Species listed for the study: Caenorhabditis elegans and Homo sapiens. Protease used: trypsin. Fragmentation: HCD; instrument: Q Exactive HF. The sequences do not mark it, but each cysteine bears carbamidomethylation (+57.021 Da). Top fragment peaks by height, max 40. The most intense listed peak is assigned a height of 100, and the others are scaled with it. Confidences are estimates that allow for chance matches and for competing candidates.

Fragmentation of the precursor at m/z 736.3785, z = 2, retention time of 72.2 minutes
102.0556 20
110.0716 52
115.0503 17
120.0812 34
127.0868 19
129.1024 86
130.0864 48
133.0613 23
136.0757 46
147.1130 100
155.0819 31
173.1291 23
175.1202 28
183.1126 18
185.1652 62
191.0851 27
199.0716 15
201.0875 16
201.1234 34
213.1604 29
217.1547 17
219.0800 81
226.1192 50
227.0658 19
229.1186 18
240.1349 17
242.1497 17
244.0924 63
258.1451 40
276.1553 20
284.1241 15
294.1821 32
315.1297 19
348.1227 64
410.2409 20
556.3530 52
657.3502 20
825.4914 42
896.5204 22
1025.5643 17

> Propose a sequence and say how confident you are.
M(+15.99)AEVEAPTAPAIQK
Chance of being right: 99%

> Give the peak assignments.
102.0556: imm E, 129.1024: y1-H2O, 130.0864: y1-NH3, 147.1130: y1, 155.0819: b2-CH4SO, 191.0851: a2, 219.0800: b2, 240.1349: APA internal, 258.1451: y2-NH3, 284.1241: b3-CH4SO, 348.1227: b3, 410.2409: PAIQ internal, 825.4914: y8, 896.5204: y9, 1025.5643: y10

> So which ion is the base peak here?
Peak m/z 147.1130 -> y1: the last residue (K), charge 1+.

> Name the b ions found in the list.
b2 and b3.

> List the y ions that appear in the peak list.
y1, y8, y9 and y10.

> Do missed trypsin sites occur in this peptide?
Zero.